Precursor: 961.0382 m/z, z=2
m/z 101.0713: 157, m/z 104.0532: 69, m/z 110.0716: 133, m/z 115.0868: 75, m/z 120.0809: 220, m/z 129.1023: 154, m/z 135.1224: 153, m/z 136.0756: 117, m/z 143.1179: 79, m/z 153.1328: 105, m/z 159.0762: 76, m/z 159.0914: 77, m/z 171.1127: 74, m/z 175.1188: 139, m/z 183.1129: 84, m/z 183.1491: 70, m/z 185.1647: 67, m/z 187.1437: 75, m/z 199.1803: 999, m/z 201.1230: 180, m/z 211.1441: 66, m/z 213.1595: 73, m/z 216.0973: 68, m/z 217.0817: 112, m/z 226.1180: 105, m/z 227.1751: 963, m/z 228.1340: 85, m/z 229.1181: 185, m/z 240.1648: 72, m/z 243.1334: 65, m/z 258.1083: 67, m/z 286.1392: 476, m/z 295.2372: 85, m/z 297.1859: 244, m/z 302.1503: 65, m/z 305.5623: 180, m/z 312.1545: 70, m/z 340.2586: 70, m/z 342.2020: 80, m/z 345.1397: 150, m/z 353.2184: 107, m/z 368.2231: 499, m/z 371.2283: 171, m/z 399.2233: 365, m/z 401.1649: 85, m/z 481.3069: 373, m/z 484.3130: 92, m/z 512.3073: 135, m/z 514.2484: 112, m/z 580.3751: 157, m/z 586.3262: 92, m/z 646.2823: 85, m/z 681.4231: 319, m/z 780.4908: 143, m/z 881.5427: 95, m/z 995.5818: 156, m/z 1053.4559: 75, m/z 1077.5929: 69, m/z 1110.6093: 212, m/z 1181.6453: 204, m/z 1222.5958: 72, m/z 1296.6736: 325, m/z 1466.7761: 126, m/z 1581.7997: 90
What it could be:
  IILDGLDADNTVTVIAGSK(+6.02)	90%
Modified residues: a heavy SILAC label on K19
Chemical formula: C77[13C]6H143N21O30
Mass error: +5.6 ppm
Cleavages seen: 17 of 18
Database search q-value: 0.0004
Protein's organism: Mus musculus
Peak assignments:
m/z 101.0713: 157 [?], m/z 104.0532: 69 [?], m/z 110.0716: 133 [?], m/z 115.0868: 75 [?], m/z 120.0809: 220 [?], m/z 129.1023: 154 [?], m/z 135.1224: 153 [y1-H2O], m/z 136.0756: 117 [?], m/z 143.1179: 79 [int(GL-CO)], m/z 153.1328: 105 [y1], m/z 159.0762: 76 [?], m/z 159.0914: 77 [?], m/z 171.1127: 74 [int(GL)], m/z 175.1188: 139 [?], m/z 183.1129: 84 [int(TV-H2O)], m/z 183.1491: 70 [?], m/z 185.1647: 67 [int(VI-CO)], m/z 187.1437: 75 [?], m/z 199.1803: 999 [a2], m/z 201.1230: 180 [int(TV)], m/z 211.1441: 66 [?], m/z 213.1595: 73 [int(VI)], m/z 216.0973: 68 [int(NT)], m/z 217.0817: 112 [?], m/z 226.1180: 105 [?], m/z 227.1751: 963 [b2], m/z 228.1340: 85 [?], m/z 229.1181: 185 [int(LD)], m/z 240.1648: 72 [y2], m/z 243.1334: 65 [?], m/z 258.1083: 67 [?], m/z 286.1392: 476 [int(LDG)], m/z 295.2372: 85 [?], m/z 297.1859: 244 [y3], m/z 302.1503: 65 [?], m/z 305.5623: 180 [?], m/z 312.1545: 70 [?], m/z 340.2586: 70 [b3], m/z 342.2020: 80 [int(ILD)], m/z 345.1397: 150 [?], m/z 353.2184: 107 [?], m/z 368.2231: 499 [y4], m/z 371.2283: 171 [?], m/z 399.2233: 365 [int(ILDG)], m/z 401.1649: 85 [int(DGLD)], m/z 481.3069: 373 [y5], m/z 484.3130: 92 [a5], m/z 512.3073: 135 [b5], m/z 514.2484: 112 [?], m/z 580.3751: 157 [y6], m/z 586.3262: 92 [?], m/z 646.2823: 85 [?], m/z 681.4231: 319 [y7], m/z 780.4908: 143 [y8], m/z 881.5427: 95 [y9], m/z 995.5818: 156 [y10], m/z 1053.4559: 75 [?], m/z 1077.5929: 69 [?], m/z 1110.6093: 212 [y11], m/z 1181.6453: 204 [y12], m/z 1222.5958: 72 [?], m/z 1296.6736: 325 [y13], m/z 1466.7761: 126 [y15], m/z 1581.7997: 90 [y16]

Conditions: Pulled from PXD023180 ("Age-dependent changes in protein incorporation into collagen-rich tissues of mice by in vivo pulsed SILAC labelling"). The sample comes from Mus musculus. The enzyme used for digestion was trypsin. MS2 fragmentation method: HCD.